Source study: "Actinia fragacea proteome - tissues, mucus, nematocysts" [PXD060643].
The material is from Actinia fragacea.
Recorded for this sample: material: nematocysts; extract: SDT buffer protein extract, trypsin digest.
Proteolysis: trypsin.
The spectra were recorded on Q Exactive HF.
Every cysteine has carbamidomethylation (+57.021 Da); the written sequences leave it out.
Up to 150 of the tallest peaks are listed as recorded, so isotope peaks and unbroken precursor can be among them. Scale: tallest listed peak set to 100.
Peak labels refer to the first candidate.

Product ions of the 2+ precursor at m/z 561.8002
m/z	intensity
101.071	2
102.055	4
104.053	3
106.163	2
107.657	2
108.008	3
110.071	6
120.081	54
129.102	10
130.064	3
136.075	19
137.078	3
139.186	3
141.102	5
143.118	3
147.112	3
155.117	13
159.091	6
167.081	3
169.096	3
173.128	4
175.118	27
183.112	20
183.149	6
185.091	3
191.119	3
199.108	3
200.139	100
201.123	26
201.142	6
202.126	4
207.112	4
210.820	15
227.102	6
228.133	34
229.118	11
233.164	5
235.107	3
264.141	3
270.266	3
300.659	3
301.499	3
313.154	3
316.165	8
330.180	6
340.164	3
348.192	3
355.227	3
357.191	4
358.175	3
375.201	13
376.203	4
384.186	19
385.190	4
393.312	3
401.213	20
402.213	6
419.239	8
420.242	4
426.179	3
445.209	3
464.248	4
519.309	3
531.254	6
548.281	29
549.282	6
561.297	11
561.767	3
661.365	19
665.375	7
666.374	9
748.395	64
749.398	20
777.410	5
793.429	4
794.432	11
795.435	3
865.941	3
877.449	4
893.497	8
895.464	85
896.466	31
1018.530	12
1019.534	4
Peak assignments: 102.055 is immonium E, 120.081 is immonium F, 173.128 is internal SL-CO, 175.118 is y1, 183.112 is internal SL-H2O, 199.108 is internal PE-CO, 200.139 is a2, 201.123 is internal SL, 201.142 is a2 isotope, 202.126 is internal SL isotope, 207.112 is internal FS-CO, 227.102 is internal PE, 228.133 is b2, 235.107 is internal FS, 330.180 is internal LFS-H2O, 348.192 is internal LFS, 357.191 is b3-H2O, 358.175 is b3-NH3, 375.201 is b3, 376.203 is b3 isotope, 384.186 is y3-NH3, 385.190 is y3-NH3 isotope, 401.213 is y3, 402.213 is y3 isotope, 445.209 is b4-NH3, 531.254 is y4-NH3, 548.281 is y4, 549.282 is y4 isotope, 661.365 is y5, 748.395 is y6, 749.398 is y6 isotope, 877.449 is y7-H2O, 895.464 is y7, 896.466 is y7 isotope
ID: NLFSLFPER (prob. 0.99)
Formula: C53H79N13O14; Monoisotopic mass: 1121.5869 Da; Error: -1.0 ppm; Bond coverage: 6 of 8; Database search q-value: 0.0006; From protein: Tripeptidyl-peptidase 2 (LOC116291795, A0A6P8HGB2); Neutral mass: 1121.586 Da